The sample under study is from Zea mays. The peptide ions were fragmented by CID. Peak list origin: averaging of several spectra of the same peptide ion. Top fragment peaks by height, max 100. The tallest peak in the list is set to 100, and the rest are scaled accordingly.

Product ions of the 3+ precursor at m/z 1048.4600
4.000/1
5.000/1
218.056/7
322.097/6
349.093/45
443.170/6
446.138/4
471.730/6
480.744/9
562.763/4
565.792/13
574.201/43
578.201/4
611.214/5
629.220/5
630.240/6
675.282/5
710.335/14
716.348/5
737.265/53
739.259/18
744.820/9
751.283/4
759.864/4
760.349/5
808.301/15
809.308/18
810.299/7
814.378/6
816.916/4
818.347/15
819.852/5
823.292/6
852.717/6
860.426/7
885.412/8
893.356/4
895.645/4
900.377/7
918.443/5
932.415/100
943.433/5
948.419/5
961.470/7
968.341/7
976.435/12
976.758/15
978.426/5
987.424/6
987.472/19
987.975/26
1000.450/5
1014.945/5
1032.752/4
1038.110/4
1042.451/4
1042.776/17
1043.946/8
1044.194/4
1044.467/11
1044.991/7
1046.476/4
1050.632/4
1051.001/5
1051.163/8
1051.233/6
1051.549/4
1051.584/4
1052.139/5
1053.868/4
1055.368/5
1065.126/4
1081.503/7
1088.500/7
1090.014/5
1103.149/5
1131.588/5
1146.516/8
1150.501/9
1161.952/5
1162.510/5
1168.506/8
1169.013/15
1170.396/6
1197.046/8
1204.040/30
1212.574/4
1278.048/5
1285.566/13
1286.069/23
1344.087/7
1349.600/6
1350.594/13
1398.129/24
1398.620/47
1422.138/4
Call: C(cam)GMPGAYAC(cam)SDPASSLSWDGIHLTEAAYR - secure
Modifications: carbamidomethylation on C1 and carbamidomethylation on C9
Chemical formula: C134H199N37O45S3
Share of listed intensity explained: 59%
Residues the ladder does not order: C1-G2, G5-A6, P12-L16, W18-D19, G20-I21, H22-L23, T24-R29
Interpreted peaks:
b2: 218.056
b3: 349.093
b4: 446.138
y8-H2O++: 471.730
y8++: 480.744
y10++: 565.792
b6: 574.201
y6: 710.335
y12++: 716.348
b7: 737.265
y13++: 759.864
b8: 808.301
y26+++: 932.415
y8-NH3: 943.433
b9: 968.341
y18++: 987.472
y18++ 13C: 987.975
prec-H2O+++: 1042.451
prec-NH3+++: 1042.776
y19++: 1044.991
b10: 1055.368
y20++: 1088.500
y21++: 1168.506
y21++ 13C: 1169.013
b11: 1170.396
y22++: 1204.040
y23++: 1285.566
y23++ 13C: 1286.069
y25++: 1349.600
y26++: 1398.129
y26++ 13C: 1398.620